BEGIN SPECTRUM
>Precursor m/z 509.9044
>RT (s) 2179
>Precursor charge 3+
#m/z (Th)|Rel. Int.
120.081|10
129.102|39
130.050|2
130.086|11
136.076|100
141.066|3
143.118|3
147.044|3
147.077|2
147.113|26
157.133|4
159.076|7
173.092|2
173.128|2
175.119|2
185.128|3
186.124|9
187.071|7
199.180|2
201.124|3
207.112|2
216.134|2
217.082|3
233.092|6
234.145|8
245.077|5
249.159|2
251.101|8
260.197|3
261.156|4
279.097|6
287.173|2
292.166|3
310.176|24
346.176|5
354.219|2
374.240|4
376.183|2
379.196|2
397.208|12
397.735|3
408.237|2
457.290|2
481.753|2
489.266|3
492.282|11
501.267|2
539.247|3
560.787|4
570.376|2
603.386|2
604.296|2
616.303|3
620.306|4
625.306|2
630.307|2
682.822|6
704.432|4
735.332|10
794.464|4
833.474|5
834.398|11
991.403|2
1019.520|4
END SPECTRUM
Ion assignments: y1-H2O (129.102), y1-NH3 (130.086), immonium Y (136.076), internal-TG-H2O (141.066), y1 (147.113), internal-TG (159.076), internal-GK (186.124), internal-DE-CO (217.082), internal-DE (245.077), a2 (251.101), y2 (260.197), b2 (279.097), internal-TGK (287.173), y3 (374.240), y8^2+ (481.753), y4 (489.266), y10^2+ (560.787), y11-H2O^2+ (616.303), y5 (620.306), y11^2+ (625.306), y12^2+ (682.822), y6 (735.332), y7 (834.398), y9 (1019.520)
Assignment: YDETGKVDMDNLK (prob. 99%)
Modified residues: none
Precursor mass error: -0.6 ppm
Intensity explained: 62%
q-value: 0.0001
Measured neutral mass: 1526.691 Da
Order taken from the database: none

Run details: The sample comes from Fervidobacterium pennivorans DSM 9078. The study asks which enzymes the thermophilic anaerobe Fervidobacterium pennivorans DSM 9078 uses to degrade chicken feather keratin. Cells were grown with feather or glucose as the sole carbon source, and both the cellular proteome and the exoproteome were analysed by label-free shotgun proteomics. The sample: strain: DSM 9078; genome: CP003260. The sample was digested using trypsin. MS used: Orbitrap Exploris 480.